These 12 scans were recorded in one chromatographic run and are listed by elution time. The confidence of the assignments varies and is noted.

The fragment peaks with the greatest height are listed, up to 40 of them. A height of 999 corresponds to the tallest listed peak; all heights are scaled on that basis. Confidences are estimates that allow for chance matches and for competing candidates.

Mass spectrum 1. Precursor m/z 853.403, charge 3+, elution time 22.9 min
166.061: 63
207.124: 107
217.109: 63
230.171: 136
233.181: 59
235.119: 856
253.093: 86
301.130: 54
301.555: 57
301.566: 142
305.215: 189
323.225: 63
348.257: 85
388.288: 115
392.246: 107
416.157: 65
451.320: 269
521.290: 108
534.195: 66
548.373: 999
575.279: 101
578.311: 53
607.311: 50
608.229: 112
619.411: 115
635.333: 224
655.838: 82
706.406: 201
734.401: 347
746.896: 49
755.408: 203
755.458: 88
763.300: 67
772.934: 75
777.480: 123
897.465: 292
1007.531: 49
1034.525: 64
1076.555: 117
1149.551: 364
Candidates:
1. [TMTpro]-SEGGVYHDPHS[Phospho]DDGTAPK[TMTpro] at M+1 | 99%
Ion assignments: {"y1": 451.320, "y2": 548.373, "y3": 619.411, "y5": 777.480, "y7": 1007.531, "b1": 392.246, "b2": 521.290, "b3": 578.311, "b4": 635.333, "b5": 734.401, "b6": 897.465, "b7": 1034.525, "b8": 1149.551, "b8++": 575.279, "y8-H3PO4": 1076.555, "y9-H3PO4++": 607.311, "y10-H3PO4++": 655.838, "a5": 706.406, "int(PH-CO)": 207.124, "int(PH)": 235.119, "int(HD)": 253.093, "int(YH)": 301.130, "int(YHD)": 416.157, "cleaved tag": 305.215}

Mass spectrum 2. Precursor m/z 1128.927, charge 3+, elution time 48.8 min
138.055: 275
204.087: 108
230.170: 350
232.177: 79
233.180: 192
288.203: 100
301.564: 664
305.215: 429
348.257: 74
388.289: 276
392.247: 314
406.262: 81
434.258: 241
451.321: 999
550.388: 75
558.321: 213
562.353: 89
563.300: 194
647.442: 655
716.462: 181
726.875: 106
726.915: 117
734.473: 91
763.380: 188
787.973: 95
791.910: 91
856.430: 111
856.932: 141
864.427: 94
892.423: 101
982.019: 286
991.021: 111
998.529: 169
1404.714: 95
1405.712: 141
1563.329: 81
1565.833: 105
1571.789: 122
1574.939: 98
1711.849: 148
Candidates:
1. [TMTpro]-EEAEEK[TMTpro]EEEPEAEK[TMTpro]S[Phospho]PVK[TMTpro] at M+1 | 99%
Ion assignments: {"y1": 451.321, "y2": 550.388, "y3": 647.442, "b1": 434.258, "b2": 563.300, "b4": 763.380, "b5": 892.423, "b8++": 791.910, "b9": 1711.849, "b9++": 856.430, "y4-H3PO4": 716.462, "y9-H3PO4": 1574.939, "y9-H3PO4++": 787.973, "a1": 406.262, "a5": 864.427, "int(EK[TMTpro])": 562.353, "cleaved tag": 305.215, "b9++ isotope": 856.932}

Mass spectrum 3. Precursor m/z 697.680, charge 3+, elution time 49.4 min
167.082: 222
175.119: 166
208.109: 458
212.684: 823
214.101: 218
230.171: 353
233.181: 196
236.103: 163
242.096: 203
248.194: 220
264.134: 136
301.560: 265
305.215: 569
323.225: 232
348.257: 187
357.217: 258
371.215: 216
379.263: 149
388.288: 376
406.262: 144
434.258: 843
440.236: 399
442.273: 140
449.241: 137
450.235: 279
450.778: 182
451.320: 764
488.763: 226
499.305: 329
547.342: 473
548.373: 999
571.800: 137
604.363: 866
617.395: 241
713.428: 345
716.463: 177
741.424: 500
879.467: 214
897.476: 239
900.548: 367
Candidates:
1. [TMTpro]-EIGHSS[Phospho]PPSVS[Phospho]PK[TMTpro] at M+1 | 60%
2. [TMTpro]-EIGHS[Phospho]SPPSVS[Phospho]PK[TMTpro] at M+1 | 15%
3. other | 25%
Too few site-determining ions to place the modification firmly.
Ion assignments for the first candidate: {"y1": 451.320, "y2": 548.373, "b1": 434.258, "b2": 547.342, "b3": 604.363, "b4": 741.424, "b4++": 371.215, "y3-H3PO4": 617.395, "y4-H3PO4": 716.463, "y6-H3PO4": 900.548, "y6-H3PO4++": 450.778, "y7-H3PO4++": 499.305, "b6-H3PO4": 897.476, "b6-H3PO4++": 449.241, "a1": 406.262, "a4": 713.428, "cleaved tag": 305.215}

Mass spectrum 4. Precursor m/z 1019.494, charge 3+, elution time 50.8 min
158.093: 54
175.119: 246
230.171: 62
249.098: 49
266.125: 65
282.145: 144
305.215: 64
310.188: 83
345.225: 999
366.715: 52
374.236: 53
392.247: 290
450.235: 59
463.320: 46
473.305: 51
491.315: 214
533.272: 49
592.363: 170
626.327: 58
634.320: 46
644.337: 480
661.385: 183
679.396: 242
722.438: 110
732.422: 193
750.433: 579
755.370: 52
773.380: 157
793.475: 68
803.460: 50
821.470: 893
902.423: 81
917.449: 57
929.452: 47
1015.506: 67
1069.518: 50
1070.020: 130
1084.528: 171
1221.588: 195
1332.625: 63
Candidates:
1. [TMTpro]-SVTSAAPPSPAT[Phospho]THQHSLEEPSN[Deamidated]GIR | 90%
Ion assignments: {"y1": 175.119, "y3": 345.225, "y6": 644.337, "y7": 773.380, "y8": 902.423, "y9": 1015.506, "b1": 392.247, "b2": 491.315, "b3": 592.363, "b4": 679.396, "b5": 750.433, "b6": 821.470, "y1-NH3": 158.093, "y6-H2O": 626.327, "y7-H2O": 755.370, "y10-H2O": 1084.528, "y11-H2O": 1221.588, "b2-H2O": 473.305, "b4-H2O": 661.385, "b5-H2O": 732.422, "b6-H2O": 803.460, "b18-NH3++": 1069.518, "a2": 463.320, "a5": 722.438, "a6": 793.475, "int(HQ)": 266.125, "int(PPS)": 282.145, "int(PPSPA)": 450.235, "cleaved tag": 305.215}

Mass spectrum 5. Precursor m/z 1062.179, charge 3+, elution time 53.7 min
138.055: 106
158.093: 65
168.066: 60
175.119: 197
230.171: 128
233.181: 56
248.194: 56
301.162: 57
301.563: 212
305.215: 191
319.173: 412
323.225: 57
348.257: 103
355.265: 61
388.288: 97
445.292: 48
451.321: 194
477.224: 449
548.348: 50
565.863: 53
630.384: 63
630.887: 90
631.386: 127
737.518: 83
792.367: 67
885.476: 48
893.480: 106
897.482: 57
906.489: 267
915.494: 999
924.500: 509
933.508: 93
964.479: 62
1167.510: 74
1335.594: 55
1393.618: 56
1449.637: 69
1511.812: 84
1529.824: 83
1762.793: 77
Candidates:
1. [TMTpro]-K[TMTpro]M[Oxidation]S[Phospho]LQEPSQGGPASSSNSLDMNGR at M+2 | 55%
2. [TMTpro]-K[TMTpro]M[Oxidation]SLQEPS[Phospho]QGGPASSSNSLDMNGR at M+2 | 35%
Too few site-determining ions to place the modification firmly.
Ion assignments for the first candidate: {"y1": 175.119, "y4": 477.224, "y7": 792.367, "y11": 1167.510, "y13": 1335.594, "y15": 1449.637, "b1": 737.518, "y1-NH3": 158.093, "b12-NH3++": 964.479, "cleaved tag": 305.215}

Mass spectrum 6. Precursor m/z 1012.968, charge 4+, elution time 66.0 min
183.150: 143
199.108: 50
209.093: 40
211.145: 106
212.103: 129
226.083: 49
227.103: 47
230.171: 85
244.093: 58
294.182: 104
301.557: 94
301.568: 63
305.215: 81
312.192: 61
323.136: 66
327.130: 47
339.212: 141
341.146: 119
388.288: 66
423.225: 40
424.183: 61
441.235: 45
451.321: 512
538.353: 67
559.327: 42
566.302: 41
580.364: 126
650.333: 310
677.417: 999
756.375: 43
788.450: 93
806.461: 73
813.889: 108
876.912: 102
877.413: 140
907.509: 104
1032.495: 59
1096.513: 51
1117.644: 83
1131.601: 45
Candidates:
1. [TMTpro]-TEDERIT[Phospho]NHEDGS[Phospho]PVNEPNETTPLTEPEK[TMTpro] at M+2 | 55%
2. [TMTpro]-TEDERIT[Phospho]NHEDGSPVNEPNETT[Phospho]PLTEPEK[TMTpro] at M+2 | 25%
3. [TMTpro]-TEDERIT[Phospho]NHEDGSPVNEPNET[Phospho]TPLTEPEK[TMTpro] at M+2 | 5%
Too few site-determining ions to place the modification firmly.
Ion assignments for the first candidate: {"y1": 451.321, "y2": 580.364, "y3": 677.417, "y3++": 339.212, "y4": 806.461, "y5": 907.509, "y7": 1117.644, "y7++": 559.327, "b3": 650.333, "y4-H2O": 788.450, "b7-H3PO4": 1131.601, "b7-H3PO4++": 566.302, "b10-H3PO4++": 756.375, "b11-H3PO4++": 813.889, "int(PL-CO)": 183.150, "int(TP)": 199.108, "int(EP-H2O)": 209.093, "int(PL)": 211.145, "int(PN)": 212.103, "int(NE-H2O)": 226.083, "int(EP)": 227.103, "int(NE)": 244.093, "int(TPL-H2O)": 294.182, "int(TPL)": 312.192, "int(NEP-H2O)": 323.136, "int(NEP)": 341.146, "int(PLTE)": 441.235, "cleaved tag": 305.215}

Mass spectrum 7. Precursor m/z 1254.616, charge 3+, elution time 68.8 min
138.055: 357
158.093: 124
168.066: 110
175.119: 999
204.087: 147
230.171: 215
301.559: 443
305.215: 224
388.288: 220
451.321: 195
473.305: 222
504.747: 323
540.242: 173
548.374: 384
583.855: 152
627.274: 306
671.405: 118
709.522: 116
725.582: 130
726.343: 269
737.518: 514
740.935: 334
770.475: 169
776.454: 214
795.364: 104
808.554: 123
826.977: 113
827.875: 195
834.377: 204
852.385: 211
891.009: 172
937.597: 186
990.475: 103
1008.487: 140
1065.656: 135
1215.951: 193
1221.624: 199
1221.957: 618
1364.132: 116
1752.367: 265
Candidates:
1. [TMTpro]-K[TMTpro]AEGATLSNATGAVESTSQAGDRGS[Phospho]VSSYDR at M+1 | 98%
Ion assignments: {"y1": 175.119, "y4": 540.242, "y5": 627.274, "y6": 726.343, "b1": 737.518, "b2": 808.554, "b3": 937.597, "b5": 1065.656, "b6++": 583.855, "b9++": 740.935, "b10++": 776.454, "b11++": 826.977, "b13++": 891.009, "y1-NH3": 158.093, "y7-H3PO4": 795.364, "y8-H3PO4": 852.385, "y9-H3PO4": 1008.487, "y9-H3PO4++": 504.747, "y16-H3PO4++": 827.875, "a1": 709.522, "p-H3PO4+++": 1221.624, "cleaved tag": 305.215, "p-H3PO4+++ isotope": 1221.957}

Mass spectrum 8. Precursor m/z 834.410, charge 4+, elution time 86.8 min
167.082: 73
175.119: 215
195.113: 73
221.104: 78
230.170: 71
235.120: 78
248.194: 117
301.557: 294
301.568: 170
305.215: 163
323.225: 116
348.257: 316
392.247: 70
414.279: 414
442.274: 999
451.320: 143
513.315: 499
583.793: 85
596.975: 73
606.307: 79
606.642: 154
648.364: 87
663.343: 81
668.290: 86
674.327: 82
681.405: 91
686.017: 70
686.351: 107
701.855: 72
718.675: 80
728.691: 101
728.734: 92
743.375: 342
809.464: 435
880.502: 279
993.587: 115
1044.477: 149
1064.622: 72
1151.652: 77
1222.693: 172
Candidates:
1. [TMTpro]-HPPEQT[Phospho]N[Deamidated]GVHTPPHVASALAGAVS[Phospho]PGALR at M+1 | 85%
2. other | 15%
Ion assignments: {"y1": 175.119, "y5": 513.315, "b1": 442.274, "y7-H3PO4": 681.405, "y9-H3PO4": 809.464, "y10-H3PO4": 880.502, "y11-H3PO4": 993.587, "y12-H3PO4": 1064.622, "y13-H3PO4": 1151.652, "y14-H3PO4": 1222.693, "y15-NH3++": 701.855, "b11-H3PO4++": 743.375, "a1": 414.279, "int(PP)": 195.113, "int(PH)": 235.120, "cleaved tag": 305.215}

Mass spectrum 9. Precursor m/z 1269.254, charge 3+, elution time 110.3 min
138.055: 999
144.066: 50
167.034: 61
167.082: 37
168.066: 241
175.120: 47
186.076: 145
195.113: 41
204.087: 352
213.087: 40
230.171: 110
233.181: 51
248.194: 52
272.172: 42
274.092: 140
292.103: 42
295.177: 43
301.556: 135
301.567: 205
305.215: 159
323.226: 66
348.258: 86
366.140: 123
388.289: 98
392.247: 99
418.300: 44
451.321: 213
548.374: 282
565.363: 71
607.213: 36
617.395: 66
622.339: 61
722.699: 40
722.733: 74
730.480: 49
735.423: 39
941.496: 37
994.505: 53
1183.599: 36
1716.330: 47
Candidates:
1. [TMTpro]-STELGSDY[Phospho]YELSDSRGSAQESLDTIS[Phospho]PK[TMTpro] at M+2 | 20%
2. [TMTpro]-STELGSDYY[Phospho]ELSDSRGSAQESLDTIS[Phospho]PK[TMTpro] at M+2 | 15%
3. [TMTpro]-STELGSDYYELSDSRGSAQES[Phospho]LDTIS[Phospho]PK[TMTpro] at M+2 | 10%
4. [TMTpro]-STELGSDYYELSDSRGSAQESLDT[Phospho]IS[Phospho]PK[TMTpro] at M+2 | 10%
5. other | 45%
Too few site-determining ions to place the modification firmly.
Ion assignments for the first candidate: {"y1": 451.321, "y2": 548.374, "b1": 392.247, "b3": 622.339, "b4": 735.423, "b7": 994.505, "y3-H3PO4": 617.395, "y4-H3PO4": 730.480, "cleaved tag": 305.215}

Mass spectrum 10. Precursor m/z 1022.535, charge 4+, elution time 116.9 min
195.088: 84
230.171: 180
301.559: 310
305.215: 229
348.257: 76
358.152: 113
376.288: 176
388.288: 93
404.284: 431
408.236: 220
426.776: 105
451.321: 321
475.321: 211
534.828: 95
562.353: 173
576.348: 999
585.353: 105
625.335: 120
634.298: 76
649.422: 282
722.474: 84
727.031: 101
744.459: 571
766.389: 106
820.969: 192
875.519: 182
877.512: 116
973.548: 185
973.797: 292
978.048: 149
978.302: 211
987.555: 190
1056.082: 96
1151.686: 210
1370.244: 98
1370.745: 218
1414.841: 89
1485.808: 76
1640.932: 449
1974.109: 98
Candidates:
1. [TMTpro]-VASLS[Phospho]PART[Phospho]PPASLYHGYLPENGVLRPEPTK[TMTpro] at M+1 | 85%
2. [TMTpro]-VASLS[Phospho]PARTPPAS[Phospho]LYHGYLPENGVLRPEPTK[TMTpro] at M+1 | 5%
Too few site-determining ions to place the modification firmly.
Ion assignments for the first candidate: {"y1": 451.321, "y3": 649.422, "y5": 875.519, "y10": 1414.841, "y12": 1640.932, "y12++": 820.969, "y13++": 877.512, "y15": 1974.109, "y15++": 987.555, "y16++": 1056.082, "y22++": 1370.244, "b1": 404.284, "b2": 475.321, "b3": 562.353, "b5-H3PO4": 744.459, "b8-H3PO4++": 534.828, "b9-H3PO4++": 625.335, "a1": 376.288, "int(HG)": 195.088, "int(YHG)": 358.152, "cleaved tag": 305.215, "y22++ isotope": 1370.745}

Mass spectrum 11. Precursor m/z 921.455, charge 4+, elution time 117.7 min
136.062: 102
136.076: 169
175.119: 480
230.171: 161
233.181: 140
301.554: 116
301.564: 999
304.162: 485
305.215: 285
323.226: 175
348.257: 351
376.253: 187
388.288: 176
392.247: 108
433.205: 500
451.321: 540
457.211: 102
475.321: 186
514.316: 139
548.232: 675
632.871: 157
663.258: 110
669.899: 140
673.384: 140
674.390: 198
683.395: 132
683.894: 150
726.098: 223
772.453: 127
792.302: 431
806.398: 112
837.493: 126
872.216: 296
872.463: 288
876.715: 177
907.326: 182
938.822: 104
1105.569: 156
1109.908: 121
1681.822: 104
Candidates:
1. [TMTpro]-AVS[Phospho]EVVRPAST[Phospho]PPIMASAIK[TMTpro]DEDDEER at M+2 | 70%
2. [TMTpro]-AVS[Phospho]EVVRPAS[Phospho]TPPIMASAIK[TMTpro]DEDDEER at M+2 | 25%
Too few site-determining ions to place the modification firmly.
Ion assignments for the first candidate: {"y1": 175.119, "y2": 304.162, "y3": 433.205, "y4": 548.232, "y5": 663.258, "y6": 792.302, "y7": 907.326, "y12": 1681.822, "b1": 376.253, "b2": 475.321, "b4-H3PO4": 673.384, "b5-H3PO4": 772.453, "b7-H3PO4++": 514.316, "a1": 348.257, "cleaved tag": 305.215, "b4-H3PO4 isotope": 674.390}

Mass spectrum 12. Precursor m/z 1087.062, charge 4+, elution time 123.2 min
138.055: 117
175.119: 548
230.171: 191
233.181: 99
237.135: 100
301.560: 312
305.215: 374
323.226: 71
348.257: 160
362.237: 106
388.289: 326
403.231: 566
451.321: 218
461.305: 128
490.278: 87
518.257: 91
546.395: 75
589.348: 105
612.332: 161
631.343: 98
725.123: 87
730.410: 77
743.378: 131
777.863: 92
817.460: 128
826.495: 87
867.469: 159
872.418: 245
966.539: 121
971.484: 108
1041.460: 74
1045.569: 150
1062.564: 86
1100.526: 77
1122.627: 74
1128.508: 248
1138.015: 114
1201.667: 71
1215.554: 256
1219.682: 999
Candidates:
1. [TMTpro]-GSYMEVEDNRS[Phospho]QVETEDLILK[TMTpro]PGVVHVIDIDR at M+1 | 80%
2. [TMTpro]-GSYMEVEDNRSQVET[Phospho]EDLILK[TMTpro]PGVVHVIDIDR at M+1 | 15%
Too few site-determining ions to place the modification firmly.
Ion assignments for the first candidate: {"y1": 175.119, "y3": 403.231, "y4": 518.257, "y5": 631.343, "y6": 730.410, "y7": 867.469, "y8": 966.539, "y10": 1122.627, "y11": 1219.682, "y12++": 826.495, "b1": 362.237, "b3": 612.332, "b4": 743.378, "b5": 872.418, "b6": 971.484, "b7": 1100.526, "b8": 1215.554, "y11-H2O": 1201.667, "b11-H3PO4++": 777.863, "b17-H3PO4++": 1128.508, "int(VH)": 237.135, "int(PGVVH)": 490.278, "int(LK[TMTpro])": 546.395, "int(PGVVHV)": 589.348, "cleaved tag": 305.215}

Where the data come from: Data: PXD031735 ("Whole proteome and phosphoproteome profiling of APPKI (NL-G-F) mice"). Derived from Mus musculus. Brains lysed, digested, labeled with 16 TMT tags and pooled; basic pH RP fractionation, 95% phosphopeptide enrichment and 5% whole proteome; nano-LC 2.5 h (proteome) or 4 h (phospho) gradient on Q Exactive HF. Recorded for this sample: material: brain. Protein digestion was performed with trypsin. MS2 spectra: HCD, acquired on Q Exactive HF.